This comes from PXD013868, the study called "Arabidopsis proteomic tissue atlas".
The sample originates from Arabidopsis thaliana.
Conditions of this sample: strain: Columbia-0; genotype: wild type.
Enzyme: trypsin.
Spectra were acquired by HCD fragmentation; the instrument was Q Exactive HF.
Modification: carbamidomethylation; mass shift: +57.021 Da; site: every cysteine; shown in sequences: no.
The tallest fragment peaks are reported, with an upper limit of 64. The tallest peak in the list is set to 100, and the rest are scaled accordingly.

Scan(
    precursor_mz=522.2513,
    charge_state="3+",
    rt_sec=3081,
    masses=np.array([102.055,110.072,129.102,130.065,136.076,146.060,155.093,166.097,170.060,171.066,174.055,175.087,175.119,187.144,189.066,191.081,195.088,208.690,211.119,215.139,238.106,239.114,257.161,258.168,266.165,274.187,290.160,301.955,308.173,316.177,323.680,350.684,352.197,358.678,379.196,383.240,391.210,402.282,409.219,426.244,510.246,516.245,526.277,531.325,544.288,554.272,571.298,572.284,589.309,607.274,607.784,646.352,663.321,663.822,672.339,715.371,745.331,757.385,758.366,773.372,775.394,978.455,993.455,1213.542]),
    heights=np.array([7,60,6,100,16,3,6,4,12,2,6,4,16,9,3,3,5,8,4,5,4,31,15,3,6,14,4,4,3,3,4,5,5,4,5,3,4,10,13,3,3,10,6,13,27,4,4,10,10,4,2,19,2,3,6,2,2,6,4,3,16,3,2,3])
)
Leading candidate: HTLGYW(+31.99)EDEKVR (0.90)
Modified residues: dioxidation on W6
Intensity explained: 59%
Protein match: Succinate dehydrogenase [ubiquinone] flavoprotein subunit 1, mitochondrial (SDH1-1, O82663)
Neutral mass: 1563.732 Da
Peaks accounted for: immonium E at 102.055 | immonium H at 110.072 | immonium Y at 136.076 | y1 at 175.119 | internal TL-CO at 187.144 | a2 at 211.119 | internal TL at 215.139 | b2 at 239.114 | y2-NH3 at 257.161 | y4²⁺ at 266.165 | y2 at 274.187 | y5²⁺ at 323.680 | b3 at 352.197 | y6-H2O²⁺ at 379.196 | b4-H2O at 391.210 | y3 at 402.282 | b4 at 409.219 | precursor-H2O³⁺ at 516.245 | y4 at 531.325 | a5 at 544.288 | b5-H2O at 554.272 | b5 at 572.284 | y9²⁺ at 607.274 | y5 at 646.352 | y10²⁺ at 663.822 | y6-H2O at 757.385 | y6-NH3 at 758.366 | y6 at 775.394 | y7 at 993.455 | y9 at 1213.542